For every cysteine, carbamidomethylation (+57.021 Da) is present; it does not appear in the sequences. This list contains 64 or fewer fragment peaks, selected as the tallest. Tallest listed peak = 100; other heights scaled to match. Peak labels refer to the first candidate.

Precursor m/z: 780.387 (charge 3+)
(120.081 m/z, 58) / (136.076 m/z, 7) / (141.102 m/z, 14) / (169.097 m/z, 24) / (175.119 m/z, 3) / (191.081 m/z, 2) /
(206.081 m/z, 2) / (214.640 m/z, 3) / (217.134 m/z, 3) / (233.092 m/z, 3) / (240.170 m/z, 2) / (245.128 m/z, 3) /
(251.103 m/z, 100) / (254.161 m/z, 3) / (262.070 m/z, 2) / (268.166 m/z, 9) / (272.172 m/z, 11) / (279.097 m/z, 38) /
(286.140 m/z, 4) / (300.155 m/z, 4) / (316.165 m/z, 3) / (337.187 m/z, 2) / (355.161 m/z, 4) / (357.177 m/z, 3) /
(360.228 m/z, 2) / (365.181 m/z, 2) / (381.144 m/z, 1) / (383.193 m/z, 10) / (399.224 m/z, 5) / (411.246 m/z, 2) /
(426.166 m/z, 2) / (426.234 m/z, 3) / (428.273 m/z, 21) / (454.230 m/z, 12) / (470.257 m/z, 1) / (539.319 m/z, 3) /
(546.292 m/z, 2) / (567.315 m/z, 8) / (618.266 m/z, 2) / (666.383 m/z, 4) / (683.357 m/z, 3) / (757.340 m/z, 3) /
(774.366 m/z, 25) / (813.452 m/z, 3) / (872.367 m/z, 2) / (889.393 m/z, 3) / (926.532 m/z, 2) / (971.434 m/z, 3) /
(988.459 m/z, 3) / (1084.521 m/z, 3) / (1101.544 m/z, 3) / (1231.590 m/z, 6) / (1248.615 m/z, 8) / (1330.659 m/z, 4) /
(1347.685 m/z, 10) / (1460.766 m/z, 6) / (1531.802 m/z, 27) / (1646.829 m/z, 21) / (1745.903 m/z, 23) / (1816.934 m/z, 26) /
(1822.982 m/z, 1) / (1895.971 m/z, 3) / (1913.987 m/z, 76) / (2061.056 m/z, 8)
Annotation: 120.081 [Imm-F], 136.076 [Imm-Y], 141.102 [internal-PA-CO], 169.097 [internal-PA], 175.119 [y1], 214.640 [y3^2+], 217.134 [internal-FP-CO], 245.128 [internal-FP], 251.103 [a2], 254.161 [y2-H2O], 268.166 [internal-PAV], 272.172 [y2], 279.097 [b2], 286.140 [internal-AVD], 300.155 [internal-DAI], 316.165 [internal-FPA], 357.177 [internal-AVDA], 360.228 [internal-IVF], 383.193 [internal-PAVD], 399.224 [internal-VDAI], 411.246 [y3-NH3], 426.166 [b3], 428.273 [y3], 454.230 [internal-PAVDA], 567.315 [internal-PAVDAI], 757.340 [y6-NH3], 774.366 [y6], 872.367 [y7-NH3], 889.393 [y7], 971.434 [y8-NH3], 988.459 [y8], 1084.521 [y9-NH3], 1101.544 [y9], 1231.590 [y10-NH3], 1248.615 [y10], 1330.659 [y11-NH3], 1347.685 [y11], 1460.766 [y12], 1531.802 [y13], 1646.829 [y14], 1745.903 [y15], 1816.934 [y16], 1895.971 [y17-H2O], 1913.987 [y17], 2061.056 [y18]
Peptide: DYFPAVDAIVFLVDACDRPR, probability 99%
Calculated mass: 2338.1416 Da
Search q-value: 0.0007
Taxon: Spodoptera frugiperda
Measured neutral mass: 2338.139 Da
Residues the ladder does not order: D1-Y2, A15-D17

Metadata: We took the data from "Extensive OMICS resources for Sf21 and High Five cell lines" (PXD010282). The study covers Spodoptera frugiperda and Trichoplusia ni. Recorded for this sample: strain: Sf21; material: cells; extract: tryptic peptides, high pH reversed-phase prefractionated; method: MaxQuant Andromeda peak list, HCD FTMS. Protein digestion was performed with trypsin. Where isotope peaks gave a fragment's charge, it was converted to its singly charged m/z.